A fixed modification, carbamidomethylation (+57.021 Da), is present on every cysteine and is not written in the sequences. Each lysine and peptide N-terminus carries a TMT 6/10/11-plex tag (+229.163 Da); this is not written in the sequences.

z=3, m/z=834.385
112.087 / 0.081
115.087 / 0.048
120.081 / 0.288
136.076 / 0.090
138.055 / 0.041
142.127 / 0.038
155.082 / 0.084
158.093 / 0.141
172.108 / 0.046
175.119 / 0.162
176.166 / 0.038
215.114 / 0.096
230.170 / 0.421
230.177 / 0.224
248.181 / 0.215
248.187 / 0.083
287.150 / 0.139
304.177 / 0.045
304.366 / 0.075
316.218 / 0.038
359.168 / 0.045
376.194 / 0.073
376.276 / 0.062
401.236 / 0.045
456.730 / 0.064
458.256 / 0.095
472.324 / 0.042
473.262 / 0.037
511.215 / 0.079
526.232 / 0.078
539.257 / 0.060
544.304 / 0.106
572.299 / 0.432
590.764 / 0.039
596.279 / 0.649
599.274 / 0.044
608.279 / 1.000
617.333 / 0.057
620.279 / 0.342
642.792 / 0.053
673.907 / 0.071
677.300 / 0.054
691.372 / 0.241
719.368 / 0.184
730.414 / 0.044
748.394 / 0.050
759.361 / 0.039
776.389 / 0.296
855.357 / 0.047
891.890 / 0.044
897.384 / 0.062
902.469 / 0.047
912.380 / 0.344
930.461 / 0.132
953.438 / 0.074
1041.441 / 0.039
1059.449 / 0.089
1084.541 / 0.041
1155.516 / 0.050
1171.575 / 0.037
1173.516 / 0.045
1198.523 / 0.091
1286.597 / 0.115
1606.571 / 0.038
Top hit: GGGGNFGPGPGSN(deam)FRGGSDGYGSGR (99%)
Modifications: deamidation on N13
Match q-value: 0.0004
Protein's organism: Homo sapiens
Precursor neutral mass: 2500.133 Da
Fragment annotation:
112.087 / 0.081 = imm(R-NH3)
115.087 / 0.048 = unknown
120.081 / 0.288 = imm(F)
136.076 / 0.090 = imm(Y)
138.055 / 0.041 = unknown
142.127 / 0.038 = unknown
155.082 / 0.084 = int GP
158.093 / 0.141 = y1-NH3
172.108 / 0.046 = unknown
175.119 / 0.162 = y1
176.166 / 0.038 = unknown
215.114 / 0.096 = y2-NH3
230.170 / 0.421 = intact tag
230.177 / 0.224 = unknown
248.181 / 0.215 = unknown
248.187 / 0.083 = unknown
287.150 / 0.139 = unknown
304.177 / 0.045 = int FR
304.366 / 0.075 = unknown
316.218 / 0.038 = a2
359.168 / 0.045 = y4-NH3
376.194 / 0.073 = y4
376.276 / 0.062 = unknown
401.236 / 0.045 = b3
456.730 / 0.064 = unknown
458.256 / 0.095 = b4
472.324 / 0.042 = unknown
473.262 / 0.037 = unknown
511.215 / 0.079 = int PGPGSN(deam)
526.232 / 0.078 = y11-NH3^2
539.257 / 0.060 = y5
544.304 / 0.106 = a5
572.299 / 0.432 = b5
590.764 / 0.039 = unknown
596.279 / 0.649 = y6
599.274 / 0.044 = y12-H2O^2
608.279 / 1.000 = y12^2
617.333 / 0.057 = unknown
620.279 / 0.342 = unknown
642.792 / 0.053 = unknown
673.907 / 0.071 = unknown
677.300 / 0.054 = unknown
691.372 / 0.241 = a6
719.368 / 0.184 = b6
730.414 / 0.044 = unknown
748.394 / 0.050 = a7
759.361 / 0.039 = b7-NH3
776.389 / 0.296 = b7
855.357 / 0.047 = y9
891.890 / 0.044 = y19^2
897.384 / 0.062 = unknown
902.469 / 0.047 = a9
912.380 / 0.344 = y10
930.461 / 0.132 = b9
953.438 / 0.074 = b19^2
1041.441 / 0.039 = unknown
1059.449 / 0.089 = unknown
1084.541 / 0.041 = b11
1155.516 / 0.050 = unknown
1171.575 / 0.037 = b12
1173.516 / 0.045 = unknown
1198.523 / 0.091 = y12-NH3
1286.597 / 0.115 = b13
1606.571 / 0.038 = unknown

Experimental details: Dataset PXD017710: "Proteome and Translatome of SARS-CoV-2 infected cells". Origin (species): Homo sapiens. Human cells were infected with SARS-CoV-2 and their proteome and translatome were profiled at 2, 6, 10 and 24 hours after infection. Samples were multiplexed with TMT labelling, with a bridge channel of control sample, and the pooled multiplex was fractionated by high-pH reversed-phase chromatography. Sample conditions: run type: fraction series; material: cells; fraction: 4. Protease for the digest: trypsin. Mass spectrometer Q Exactive HF, fragmentation HCD.